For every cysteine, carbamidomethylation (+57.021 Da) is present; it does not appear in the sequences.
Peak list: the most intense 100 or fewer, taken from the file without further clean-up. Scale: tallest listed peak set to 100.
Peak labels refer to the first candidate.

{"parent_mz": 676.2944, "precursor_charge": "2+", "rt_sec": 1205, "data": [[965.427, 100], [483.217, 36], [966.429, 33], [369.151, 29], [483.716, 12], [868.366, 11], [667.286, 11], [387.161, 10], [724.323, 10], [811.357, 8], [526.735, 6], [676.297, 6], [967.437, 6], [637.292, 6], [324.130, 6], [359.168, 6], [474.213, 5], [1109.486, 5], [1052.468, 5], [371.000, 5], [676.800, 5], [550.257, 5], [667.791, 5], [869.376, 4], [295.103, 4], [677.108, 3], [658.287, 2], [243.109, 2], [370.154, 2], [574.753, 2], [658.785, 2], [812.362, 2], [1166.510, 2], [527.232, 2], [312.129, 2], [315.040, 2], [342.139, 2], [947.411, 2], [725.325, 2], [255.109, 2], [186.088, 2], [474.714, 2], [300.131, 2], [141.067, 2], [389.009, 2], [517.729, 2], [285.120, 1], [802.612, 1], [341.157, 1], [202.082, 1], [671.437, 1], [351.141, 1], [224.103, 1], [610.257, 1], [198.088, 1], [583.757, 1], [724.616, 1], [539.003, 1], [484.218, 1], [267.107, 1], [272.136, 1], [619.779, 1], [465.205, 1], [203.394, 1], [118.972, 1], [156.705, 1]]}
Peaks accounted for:
186.088,b3
202.082,internal GGS
243.109,b4
272.136,a5
300.131,b5
359.168,a6
369.151,b6-H2O
370.154,b6-H2O iso1
387.161,b6
474.213,y11-H2O²⁺
474.714,y11-H2O²⁺ iso1
483.217,y11²⁺
483.716,y11²⁺ iso1
484.218,y11²⁺ iso2
517.729,y12-H2O²⁺
526.735,y12²⁺
527.232,y12²⁺ iso1
550.257,y6
574.753,y14-H2O²⁺
583.757,y14²⁺
610.257,b9-H2O
637.292,y7
667.286,precursor-H2O²⁺
667.791,precursor-H2O²⁺ iso1
676.297,precursor²⁺
676.800,precursor²⁺ iso1
724.323,y8
725.325,y8 iso1
811.357,y9
812.362,y9 iso1
947.411,y11-H2O
965.427,y11
966.429,y11 iso1
967.437,y11 iso2
1052.468,y12
1109.486,y13
1166.510,y14
Assignment: GGAGGSPGSSSGSGSSR (confident)
Mods: none; Elemental formula: C49H82N20O25; Precursor error: -1.3 ppm; From protein: Protein phosphatase 1 regulatory subunit 14C (PPP1R14C, Q8TAE6); Position in protein: 28-44; Measured neutral mass: 1350.574 Da; Order not fixed by the main ion series: G1-A3, P7-G8, G12-R17

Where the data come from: Organism of origin: Homo sapiens. Proteins were proteolysed with trypsin. The fragments were produced by HCD.